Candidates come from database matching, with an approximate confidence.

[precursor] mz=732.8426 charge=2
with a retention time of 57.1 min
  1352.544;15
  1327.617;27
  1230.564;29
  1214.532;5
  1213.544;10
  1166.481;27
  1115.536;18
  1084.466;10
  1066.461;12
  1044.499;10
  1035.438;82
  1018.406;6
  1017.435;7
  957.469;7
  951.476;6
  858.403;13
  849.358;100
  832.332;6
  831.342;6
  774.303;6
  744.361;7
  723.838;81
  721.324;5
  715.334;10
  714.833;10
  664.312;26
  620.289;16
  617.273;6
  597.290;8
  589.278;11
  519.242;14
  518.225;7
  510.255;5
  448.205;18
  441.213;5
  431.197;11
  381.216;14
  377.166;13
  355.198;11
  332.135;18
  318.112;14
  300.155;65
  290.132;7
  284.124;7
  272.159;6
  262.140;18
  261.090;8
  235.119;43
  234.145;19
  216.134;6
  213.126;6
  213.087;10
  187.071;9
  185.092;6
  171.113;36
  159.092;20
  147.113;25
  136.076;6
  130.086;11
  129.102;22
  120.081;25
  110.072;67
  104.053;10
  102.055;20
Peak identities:
y1	147.113
y2	234.145
y3	381.216
y4	510.255
y5	597.290
y6	744.361
y7	858.403
y8	957.469
y9	1044.499
y10	1115.536
y11	1230.564
y12	1327.617
y12++	664.312
b2	235.119
b7	721.324
b10	1084.466
y1-H2O	129.102
y1-NH3	130.086
y2-H2O	216.134
b3-H2O	332.135
b6-H2O	589.278
b10-H2O	1066.461
prec-H2O++	723.838
PD-CO internal	185.092
DA internal	187.071
PD internal	213.087
PDA internal	284.124
Imm-E	102.055
Imm-H	110.072
Imm-F	120.081
Candidate: HPDASVNFSEFSK, 99%
Theoretical neutral mass: 1463.6681 Da
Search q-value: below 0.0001

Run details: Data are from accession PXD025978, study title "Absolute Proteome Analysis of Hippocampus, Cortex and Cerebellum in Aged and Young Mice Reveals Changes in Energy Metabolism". Material from Mus musculus was analysed. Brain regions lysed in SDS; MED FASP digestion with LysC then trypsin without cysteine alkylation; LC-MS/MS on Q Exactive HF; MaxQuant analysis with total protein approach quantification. The enzyme used for digestion was trypsin. Recorded with HCD fragmentation (instrument: Q Exactive HF).